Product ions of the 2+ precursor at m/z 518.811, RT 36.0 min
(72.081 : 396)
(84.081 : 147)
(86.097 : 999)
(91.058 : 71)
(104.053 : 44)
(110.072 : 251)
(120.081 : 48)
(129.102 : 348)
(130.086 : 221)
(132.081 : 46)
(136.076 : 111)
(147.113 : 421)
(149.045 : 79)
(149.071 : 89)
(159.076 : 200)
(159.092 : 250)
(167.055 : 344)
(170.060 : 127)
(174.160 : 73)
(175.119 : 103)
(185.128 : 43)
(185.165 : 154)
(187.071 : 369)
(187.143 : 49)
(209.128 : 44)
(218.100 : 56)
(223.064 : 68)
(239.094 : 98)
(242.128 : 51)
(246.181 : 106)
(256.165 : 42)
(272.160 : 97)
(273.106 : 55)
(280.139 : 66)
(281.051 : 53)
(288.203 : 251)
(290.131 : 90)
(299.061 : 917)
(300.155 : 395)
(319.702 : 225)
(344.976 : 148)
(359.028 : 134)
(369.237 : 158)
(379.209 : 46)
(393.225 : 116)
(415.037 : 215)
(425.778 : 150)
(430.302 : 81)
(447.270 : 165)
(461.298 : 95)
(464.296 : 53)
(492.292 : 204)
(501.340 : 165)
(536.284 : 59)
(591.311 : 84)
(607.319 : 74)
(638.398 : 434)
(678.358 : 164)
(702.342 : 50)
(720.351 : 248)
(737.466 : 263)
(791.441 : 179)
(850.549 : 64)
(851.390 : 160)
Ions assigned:
  72.081 imm V
  84.081 imm K-NH3
  86.097 imm L/I
  110.072 imm H
  129.102 y1-H2O
  130.086 y1-NH3
  147.113 y1
  159.076 a2
  185.128 internal AL
  187.071 b2
  246.181 y2
  256.165 internal AAL
  272.160 a3
  280.139 internal HAA
  300.155 b3
  319.702 y6 2+
  369.237 y7 2+
  379.209 internal VHAA
  393.225 internal HAAL
  425.778 y8 2+
  430.302 y4
  461.298 y9 2+
  501.340 y5
  536.284 b5
  607.319 b6
  638.398 y6
  678.358 b7
  737.466 y7
  791.441 b8
  850.549 y8
Putative peptide: DALVHAALVK [0.99]
Modifications: none | Chemical formula: C47H81N13O13 | Explained intensity: 57% | Backbone bonds with an ion: 9 of 9 | From protein: Peptidoglycan-binding domain 1 protein (Pden_1240, A1B1F1) | Position in protein: 516-525 | Taxon: Paracoccus denitrificans | Order not shown by the fragments: none

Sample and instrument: The sample was obtained from Paracoccus denitrificans SD1. Peptides were produced with trypsin as the protease. Precursors were fragmented using HCD; instrument: Orbitrap Exploris 480.